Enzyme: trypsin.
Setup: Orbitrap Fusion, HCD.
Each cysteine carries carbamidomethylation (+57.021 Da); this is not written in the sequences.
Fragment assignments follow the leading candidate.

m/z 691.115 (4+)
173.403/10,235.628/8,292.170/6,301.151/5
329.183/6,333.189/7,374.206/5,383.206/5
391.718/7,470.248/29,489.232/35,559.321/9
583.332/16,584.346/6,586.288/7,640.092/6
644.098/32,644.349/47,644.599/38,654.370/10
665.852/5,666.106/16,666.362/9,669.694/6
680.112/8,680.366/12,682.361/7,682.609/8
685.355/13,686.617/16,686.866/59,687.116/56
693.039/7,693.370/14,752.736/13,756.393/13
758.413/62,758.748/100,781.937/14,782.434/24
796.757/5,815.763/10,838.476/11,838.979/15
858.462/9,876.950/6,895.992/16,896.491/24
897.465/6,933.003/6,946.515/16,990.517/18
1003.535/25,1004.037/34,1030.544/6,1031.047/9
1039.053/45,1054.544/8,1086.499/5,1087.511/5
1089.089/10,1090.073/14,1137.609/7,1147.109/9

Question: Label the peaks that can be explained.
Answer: y3 +TGR at 333.189, y4 +H at 470.248, y4++ at 235.628, y5 +L at 583.332, y5++ at 292.170, y6 +A at 654.370, y7 +Q at 782.434, y7++ at 391.718, y8 +D at 897.465, y13++ at 781.937, y14++ +L at 838.476, y14+++ at 559.321, y15++ +D at 895.992, y16++ +T at 946.515, y17++ +N at 1003.535, y18++ +A at 1039.053, y18+++ at 693.039, y20+++ +PV at 758.413, y21+++ +D at 796.757, y22+++ +G at 815.763, y23+++ +K at 858.462, y23++++ at 644.098, y24++++ +S at 665.852, b4 at 374.206, b5 +D at 489.232, b6 +P at 586.288, b7 +V at 685.355, b8 +A at 756.393, b17++ at 933.003, b18++ +D at 990.517, b19++ +Q at 1054.544, b20++ +A at 1090.073, y7-NH3++ at 383.206, y18-NH3++ at 1030.544, b21-H2O++ at 1137.609, prec-H2O++++ at 686.617, prec-NH3++++ at 686.866, int KGD at 301.151, y23++++ isotope at 644.349, y23++++ 2nd isotope at 644.599, y24++++ isotope at 666.106, y24++++ 2nd isotope at 666.362, prec-NH3++++ isotope at 687.116, y18+++ isotope at 693.370, y20+++ isotope at 758.748, y14++ isotope at 838.979, y15++ isotope at 896.491, y17++ isotope at 1004.037, y18-NH3++ isotope at 1031.047

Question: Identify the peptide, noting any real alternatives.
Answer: TSKGDPVANTDLWRPLLDQALHTGR
Probability: 99%
Also possible: none in contention